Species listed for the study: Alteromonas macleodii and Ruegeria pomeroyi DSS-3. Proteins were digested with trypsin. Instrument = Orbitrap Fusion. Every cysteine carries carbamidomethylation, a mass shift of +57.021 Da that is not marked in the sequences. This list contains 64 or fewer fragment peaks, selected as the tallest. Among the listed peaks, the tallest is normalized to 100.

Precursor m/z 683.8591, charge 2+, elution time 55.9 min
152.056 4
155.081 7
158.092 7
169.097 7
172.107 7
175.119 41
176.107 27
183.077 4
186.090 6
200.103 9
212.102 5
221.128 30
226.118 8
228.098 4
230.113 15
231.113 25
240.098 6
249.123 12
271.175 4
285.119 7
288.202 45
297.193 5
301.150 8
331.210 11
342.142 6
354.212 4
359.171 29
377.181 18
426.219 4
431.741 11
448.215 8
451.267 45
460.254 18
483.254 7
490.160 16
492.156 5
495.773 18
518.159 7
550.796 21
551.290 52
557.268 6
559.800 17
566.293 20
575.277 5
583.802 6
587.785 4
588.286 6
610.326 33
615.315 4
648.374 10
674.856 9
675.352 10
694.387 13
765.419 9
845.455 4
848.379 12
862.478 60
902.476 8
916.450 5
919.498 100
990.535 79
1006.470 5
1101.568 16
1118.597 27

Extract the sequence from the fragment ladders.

Taking the precursor at m/z 683.8591 with its charge of 2+, we get a neutral mass of 1365.704 Da.

y series | from C-terminus | start H2O + H+ (19.018):
y1 175.119: +156.101 = R
y2 288.202: +113.083 = L/I
y3 451.267: +163.065 = Y
y4 566.293: +115.026 = D
y5 694.387: +128.094 = K
y6 765.419: +71.032 = A
y7 862.478: +97.059 = P
y8 919.498: +57.020 = G
y9 990.535: +71.037 = A
y10 1118.597: +128.062 = Q
What remains between the final y ion and the whole peptide (MH+)? 248.11 = maybe F + T; order not shown

b series (read from the N-terminus; start 1.007, a proton):
b2 249.123: +248.116 = maybe F + T; order not shown
b3 377.181: +128.058 = Q
b4 448.215: +71.034 = A
b? 916.450: +468.235 = a gap, not read here
Gap between the last b ion and the whole peptide (MH+, less water): 432.25 = a gap, not read here

Together the steps give <248.116>QAGPAKDYLR, with each open stretch written as its mass. Each L may be isoleucine.

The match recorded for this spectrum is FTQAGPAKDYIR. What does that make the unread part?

Gap 248.116 -> FT (248.116)
Whole peptide: calculated 1365.704 Da, measured 1365.704.

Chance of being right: 0.99
Assigned peaks: {"GP internal": 155.081, "y1-NH3": 158.092, "PA internal": 169.097, "QA-CO internal": 172.107, "y1": 175.119, "QA internal": 200.103, "TQ-H2O internal": 212.102, "a2": 221.128, "AGP internal": 226.118, "TQ internal": 230.113, "b2-H2O": 231.113, "b2": 249.123, "y2-NH3": 271.175, "y2": 288.202, "PAK internal": 297.193, "TQA internal": 301.150, "GPAK internal": 354.212, "b3-H2O": 359.171, "b3": 377.181, "y7^2": 431.741, "b4": 448.215, "y3": 451.267, "y8^2": 460.254, "y9^2": 495.773, "y10-H2O^2": 550.796, "y10-NH3^2": 551.290, "y10^2": 559.800, "y4": 566.293, "PAKDY internal": 575.277, "b11-NH3^2": 588.286, "y11^2": 610.326, "parent-H2O^2": 674.856, "parent-H2O^2 isotope": 675.352, "y5": 694.387, "y6": 765.419, "y7-NH3": 845.455, "y7": 862.478, "y8-NH3": 902.476, "b9": 916.450, "y8": 919.498, "y9": 990.535, "y10-NH3": 1101.568, "y10": 1118.597}